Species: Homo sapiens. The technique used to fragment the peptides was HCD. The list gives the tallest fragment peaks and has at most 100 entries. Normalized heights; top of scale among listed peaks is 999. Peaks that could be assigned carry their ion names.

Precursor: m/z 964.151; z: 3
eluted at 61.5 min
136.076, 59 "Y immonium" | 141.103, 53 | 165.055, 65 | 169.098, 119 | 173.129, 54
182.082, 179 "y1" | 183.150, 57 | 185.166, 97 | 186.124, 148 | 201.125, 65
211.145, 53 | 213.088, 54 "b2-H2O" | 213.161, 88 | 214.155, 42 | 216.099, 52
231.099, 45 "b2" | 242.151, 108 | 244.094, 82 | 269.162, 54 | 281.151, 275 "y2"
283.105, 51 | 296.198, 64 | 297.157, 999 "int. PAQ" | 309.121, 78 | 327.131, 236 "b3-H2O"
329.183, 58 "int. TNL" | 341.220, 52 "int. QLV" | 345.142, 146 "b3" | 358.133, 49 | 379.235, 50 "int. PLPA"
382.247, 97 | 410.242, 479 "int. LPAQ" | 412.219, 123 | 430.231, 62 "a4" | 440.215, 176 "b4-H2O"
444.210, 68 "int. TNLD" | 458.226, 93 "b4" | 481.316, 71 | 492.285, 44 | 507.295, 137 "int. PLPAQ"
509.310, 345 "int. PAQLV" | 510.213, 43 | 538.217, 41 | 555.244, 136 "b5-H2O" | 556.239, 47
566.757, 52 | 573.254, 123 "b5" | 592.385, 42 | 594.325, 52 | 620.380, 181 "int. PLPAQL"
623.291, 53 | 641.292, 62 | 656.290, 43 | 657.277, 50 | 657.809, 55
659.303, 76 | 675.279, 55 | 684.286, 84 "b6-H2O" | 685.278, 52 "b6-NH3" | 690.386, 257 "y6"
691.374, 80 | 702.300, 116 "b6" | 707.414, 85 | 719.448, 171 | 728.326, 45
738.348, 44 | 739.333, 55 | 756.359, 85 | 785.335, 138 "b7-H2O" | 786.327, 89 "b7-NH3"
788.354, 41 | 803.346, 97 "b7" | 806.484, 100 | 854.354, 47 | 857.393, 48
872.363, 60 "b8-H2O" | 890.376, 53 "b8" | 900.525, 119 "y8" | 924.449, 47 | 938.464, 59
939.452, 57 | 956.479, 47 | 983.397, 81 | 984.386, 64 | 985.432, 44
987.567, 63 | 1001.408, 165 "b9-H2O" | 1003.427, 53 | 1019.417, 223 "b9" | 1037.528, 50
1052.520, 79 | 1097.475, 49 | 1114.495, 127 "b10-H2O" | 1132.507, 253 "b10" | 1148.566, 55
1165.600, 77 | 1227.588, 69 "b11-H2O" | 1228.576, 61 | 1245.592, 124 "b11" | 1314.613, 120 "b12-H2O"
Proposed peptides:
1. ETNLDETSEILSIQDNTSPLPAQLVY (0.99)
Intensity explained: 60% | Organism: Homo sapiens | Order taken from the database: E1-T2, S12-S18, P19-L20, P21-L24